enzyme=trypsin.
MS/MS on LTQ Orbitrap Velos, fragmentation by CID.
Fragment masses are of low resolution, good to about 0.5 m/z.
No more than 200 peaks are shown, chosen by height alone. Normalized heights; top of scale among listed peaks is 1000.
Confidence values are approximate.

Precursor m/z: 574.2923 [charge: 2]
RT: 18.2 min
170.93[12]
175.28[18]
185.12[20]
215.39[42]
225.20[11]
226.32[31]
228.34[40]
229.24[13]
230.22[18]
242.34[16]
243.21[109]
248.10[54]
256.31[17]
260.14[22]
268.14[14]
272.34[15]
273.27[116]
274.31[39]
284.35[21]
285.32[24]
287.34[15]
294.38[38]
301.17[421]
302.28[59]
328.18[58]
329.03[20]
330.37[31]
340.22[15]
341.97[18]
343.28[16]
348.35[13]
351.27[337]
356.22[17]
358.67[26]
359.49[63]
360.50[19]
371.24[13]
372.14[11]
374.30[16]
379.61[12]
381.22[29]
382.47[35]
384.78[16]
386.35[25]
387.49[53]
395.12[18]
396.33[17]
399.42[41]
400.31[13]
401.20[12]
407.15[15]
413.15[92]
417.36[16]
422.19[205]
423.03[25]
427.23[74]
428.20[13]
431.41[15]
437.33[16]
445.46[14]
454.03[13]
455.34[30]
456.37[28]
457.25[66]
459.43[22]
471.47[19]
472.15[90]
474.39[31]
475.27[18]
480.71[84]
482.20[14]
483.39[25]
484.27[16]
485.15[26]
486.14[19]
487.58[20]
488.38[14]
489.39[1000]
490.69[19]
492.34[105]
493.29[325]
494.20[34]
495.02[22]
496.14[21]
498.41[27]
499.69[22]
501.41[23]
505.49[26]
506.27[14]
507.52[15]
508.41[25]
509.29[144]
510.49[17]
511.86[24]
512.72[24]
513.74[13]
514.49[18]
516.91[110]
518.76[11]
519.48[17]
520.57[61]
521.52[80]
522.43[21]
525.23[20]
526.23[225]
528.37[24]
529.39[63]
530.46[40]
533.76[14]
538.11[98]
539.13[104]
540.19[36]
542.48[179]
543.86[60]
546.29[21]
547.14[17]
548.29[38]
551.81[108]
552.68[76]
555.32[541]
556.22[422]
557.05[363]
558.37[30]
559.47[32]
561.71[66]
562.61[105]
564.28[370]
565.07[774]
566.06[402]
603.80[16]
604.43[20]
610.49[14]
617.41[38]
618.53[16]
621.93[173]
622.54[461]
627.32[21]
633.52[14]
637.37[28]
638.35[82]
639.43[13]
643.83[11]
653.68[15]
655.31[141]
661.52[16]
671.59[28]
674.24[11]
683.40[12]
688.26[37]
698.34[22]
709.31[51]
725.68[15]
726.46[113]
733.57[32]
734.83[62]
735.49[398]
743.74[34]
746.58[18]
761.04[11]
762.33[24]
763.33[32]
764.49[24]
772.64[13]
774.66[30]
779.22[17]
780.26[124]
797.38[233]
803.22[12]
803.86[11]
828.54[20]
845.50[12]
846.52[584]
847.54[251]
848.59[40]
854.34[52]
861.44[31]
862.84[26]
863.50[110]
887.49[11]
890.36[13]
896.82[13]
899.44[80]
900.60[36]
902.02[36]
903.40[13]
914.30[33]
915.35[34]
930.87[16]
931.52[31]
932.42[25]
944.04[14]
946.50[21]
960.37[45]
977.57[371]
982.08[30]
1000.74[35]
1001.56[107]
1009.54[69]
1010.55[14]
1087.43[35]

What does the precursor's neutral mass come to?
That works out to 1146.570 Da: (m/z − 1.00728) × 2.

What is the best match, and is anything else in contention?
AVNQLEAAGM[Oxidation]K, probability 0.99

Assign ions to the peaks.
- 351.27: y3
- 422.19: y4
- 493.29: y5
- 622.54: y6
- 735.49: y7
- 863.50: y8
- 977.57: y9
- 489.39: y9(2+)
- 539.13: y10(2+)
- 285.32: b3
- 413.15: b4
- 526.23: b5
- 655.31: b6
- 726.46: b7
- 797.38: b8
- 854.34: b9
- 1001.56: b10
- 508.41: b5-H2O
- 509.29: b5-NH3
- 637.37: b6-H2O
- 638.35: b6-NH3
- 565.07: precursor-H2O(2+)
- 423.03: y4 13C
- 494.20: y5 13C
- 510.49: b5-NH3 13C
- 639.43: b6-NH3 13C

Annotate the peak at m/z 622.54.
For m/z 622.54, the assignment is y6: the last 6 residues (EAAGMK), charge 1+.